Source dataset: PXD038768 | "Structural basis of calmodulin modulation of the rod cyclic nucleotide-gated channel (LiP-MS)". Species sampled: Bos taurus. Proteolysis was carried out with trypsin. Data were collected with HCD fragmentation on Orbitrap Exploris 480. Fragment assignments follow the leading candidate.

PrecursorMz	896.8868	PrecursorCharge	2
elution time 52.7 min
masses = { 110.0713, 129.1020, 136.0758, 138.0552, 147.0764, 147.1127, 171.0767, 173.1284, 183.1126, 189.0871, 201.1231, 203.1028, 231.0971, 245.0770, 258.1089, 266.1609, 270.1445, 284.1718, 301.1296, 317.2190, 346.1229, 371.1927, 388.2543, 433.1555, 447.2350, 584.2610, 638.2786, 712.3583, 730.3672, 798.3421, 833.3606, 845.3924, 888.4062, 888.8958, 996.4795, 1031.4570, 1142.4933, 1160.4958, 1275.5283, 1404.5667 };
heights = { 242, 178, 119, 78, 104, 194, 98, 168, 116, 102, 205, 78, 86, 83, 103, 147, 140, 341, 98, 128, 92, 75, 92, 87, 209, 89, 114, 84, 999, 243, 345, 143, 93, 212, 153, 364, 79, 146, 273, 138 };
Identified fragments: 110.0713 (H immonium); 129.1020 (y1-H2O); 136.0758 (Y immonium); 147.1127 (y1); 171.0767 (int. ST-H2O); 173.1284 (a2); 183.1126 (b2-H2O); 189.0871 (int. ST); 201.1231 (b2); 203.1028 (int. TE-CO); 231.0971 (int. TE); 245.0770 (int. ED); 266.1609 (y2-H2O); 270.1445 (b3-H2O); 284.1718 (y2); 301.1296 (int. YH); 346.1229 (int. TED); 371.1927 (b4-H2O); 433.1555 (int. STED); 447.2350 (y3); 584.2610 (int. PWYH); 730.3672 (y5); 845.3924 (y6); 1031.4570 (y8); 1142.4933 (y9-H2O); 1160.4958 (y9); 1275.5283 (y10); 1404.5667 (y11)
Leading candidate: LSSTEDEGEDPWYHK [near certain, 99%]
Mods: none
Chemical formula: C78H109N19O30
Calculated mass: 1791.7588 Da
Bonds covered: 10 of 14
Protein match: Retinoschisin (RS1, F1MPS1)
Taxon: Bos taurus
Neutral mass: 1791.759 Da
Order not shown by the fragments: L1-S2, S3-T4, G8-E9, P11-W12